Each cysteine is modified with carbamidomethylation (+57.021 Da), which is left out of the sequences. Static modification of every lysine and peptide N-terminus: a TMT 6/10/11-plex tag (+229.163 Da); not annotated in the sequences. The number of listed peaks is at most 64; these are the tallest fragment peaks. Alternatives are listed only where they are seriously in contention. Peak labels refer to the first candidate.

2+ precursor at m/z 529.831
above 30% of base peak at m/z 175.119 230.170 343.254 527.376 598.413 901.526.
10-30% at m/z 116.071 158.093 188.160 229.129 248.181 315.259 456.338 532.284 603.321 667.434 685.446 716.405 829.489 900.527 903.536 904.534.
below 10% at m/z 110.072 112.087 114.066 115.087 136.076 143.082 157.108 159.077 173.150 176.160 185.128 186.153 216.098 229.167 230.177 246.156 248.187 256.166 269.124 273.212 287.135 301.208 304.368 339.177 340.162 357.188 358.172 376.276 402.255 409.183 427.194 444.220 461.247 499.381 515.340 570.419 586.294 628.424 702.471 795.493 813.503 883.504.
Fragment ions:
y1 175.119
y2 246.156
y4 461.247
y5 532.284
y6 603.321
y7 716.405
b1 343.254
b2 456.338
b3 527.376
b4 598.413
b5 685.446
b6 813.503
y1-H2O 157.108
y1-NH3 158.093
y2-NH3 229.129
y3-NH3 357.188
y4-NH3 444.220
y6-NH3 586.294
b5-H2O 667.434
b6-H2O 795.493
a1 315.259
a3 499.381
a4 570.419
internal AA-CO 115.087
internal AA 143.082
internal AS 159.077
internal LA 185.128
internal SQ 216.098
internal LAA 256.166
internal ASQ-H2O 269.124
internal ASQ 287.135
internal AASQ 358.172
Imm-R-NH3 112.087
whole tag 230.170
Hits:
1. LLAASQAR [almost certain, 99%]
Chemical formula: C43[13C]4H84N13[15N]O13 | Backbone bonds with an ion: 7 of 7 | Protein match: Periplakin (PPL, O60437) | Order not shown by the fragments: none

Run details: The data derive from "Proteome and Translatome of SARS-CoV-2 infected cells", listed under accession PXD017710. The analysed material came from Homo sapiens. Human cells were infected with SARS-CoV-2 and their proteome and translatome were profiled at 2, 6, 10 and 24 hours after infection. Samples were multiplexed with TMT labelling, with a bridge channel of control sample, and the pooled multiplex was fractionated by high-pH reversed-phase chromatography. Sample details: run type: fraction series; material: cells; fraction: 6. Proteolysis was carried out with trypsin. Spectra were recorded on Q Exactive HF using HCD fragmentation.